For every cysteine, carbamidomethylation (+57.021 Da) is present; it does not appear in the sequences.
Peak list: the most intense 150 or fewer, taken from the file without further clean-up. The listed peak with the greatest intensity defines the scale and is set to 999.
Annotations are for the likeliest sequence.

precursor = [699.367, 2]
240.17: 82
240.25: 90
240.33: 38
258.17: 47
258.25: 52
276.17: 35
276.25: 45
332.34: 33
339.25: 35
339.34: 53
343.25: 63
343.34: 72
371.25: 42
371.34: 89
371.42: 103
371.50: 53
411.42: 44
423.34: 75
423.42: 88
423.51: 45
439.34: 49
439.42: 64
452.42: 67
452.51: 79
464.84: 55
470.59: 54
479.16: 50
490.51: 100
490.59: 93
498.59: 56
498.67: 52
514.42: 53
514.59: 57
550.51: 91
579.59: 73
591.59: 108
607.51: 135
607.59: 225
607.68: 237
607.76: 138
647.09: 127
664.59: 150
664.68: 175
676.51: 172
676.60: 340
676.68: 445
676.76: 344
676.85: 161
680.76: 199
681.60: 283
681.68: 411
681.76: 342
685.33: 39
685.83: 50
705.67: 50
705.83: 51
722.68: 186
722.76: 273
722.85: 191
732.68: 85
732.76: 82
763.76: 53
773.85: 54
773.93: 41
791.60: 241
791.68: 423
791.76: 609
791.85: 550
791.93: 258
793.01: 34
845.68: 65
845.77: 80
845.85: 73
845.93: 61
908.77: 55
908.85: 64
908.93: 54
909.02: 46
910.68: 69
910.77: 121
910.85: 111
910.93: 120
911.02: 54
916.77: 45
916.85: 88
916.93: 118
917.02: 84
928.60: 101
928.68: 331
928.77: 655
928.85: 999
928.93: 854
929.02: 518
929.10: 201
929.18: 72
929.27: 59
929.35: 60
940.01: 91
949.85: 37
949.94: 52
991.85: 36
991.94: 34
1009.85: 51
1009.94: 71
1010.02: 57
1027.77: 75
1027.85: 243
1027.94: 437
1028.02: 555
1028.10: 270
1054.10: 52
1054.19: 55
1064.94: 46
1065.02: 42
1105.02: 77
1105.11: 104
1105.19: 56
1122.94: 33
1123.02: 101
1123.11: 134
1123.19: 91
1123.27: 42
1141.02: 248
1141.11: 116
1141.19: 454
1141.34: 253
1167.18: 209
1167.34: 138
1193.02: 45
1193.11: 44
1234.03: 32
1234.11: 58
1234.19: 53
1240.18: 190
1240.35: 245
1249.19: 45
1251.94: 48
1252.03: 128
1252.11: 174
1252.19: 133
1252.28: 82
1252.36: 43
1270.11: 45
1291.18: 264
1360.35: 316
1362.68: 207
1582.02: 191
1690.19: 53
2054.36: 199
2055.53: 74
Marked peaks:
ion	m/z
y8	928.85
y7	791.76
y6	676.68
y9	1027.94
b7	722.76
y10	1141.02
b6	607.68
b12	1252.11
y8-H2O	910.77
b4	371.42
b11	1123.02
y4	490.51
b5-H2O	452.51
b11-H2O	1105.02
b9	908.85
b12-H2O	1234.11
y9²⁺	514.59
b5	470.59
y7-H2O	773.85
b10-H2O	991.85
Best candidate: ASVIVHDGETIEK
Probability: 90%
Close rivals: none
Mods: none
Molecular formula: C60H100N16O22
Theoretical neutral mass: 1396.7198 Da
Source protein: Small ribosomal subunit protein bS21 (rpsU, A0AAE2JSU8)
Protein positions: 2-14
Measured neutral mass: 1396.719 Da
Residues the ladder does not order: A1-V3, G8-E9, T10-I11

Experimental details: The study's record names Mycoplasmoides genitalium G37 and Mycoplasma mycoides subsp. capri str. GM12. The sample: strain: JCVI-Syn3A; material: membrane-enriched cell fraction; genotype: synthetic minimal genome; medium: SP4 medium with 3 mg/mL maltose; time: stationary phase; extract: trypsin/Lys-C digest, C18 cleanup. Digestion was done with trypsin. What were the spectra measured on? LTQ Orbitrap Velos Pro. Low-resolution MS/MS; allow 0.5 m/z on fragment masses.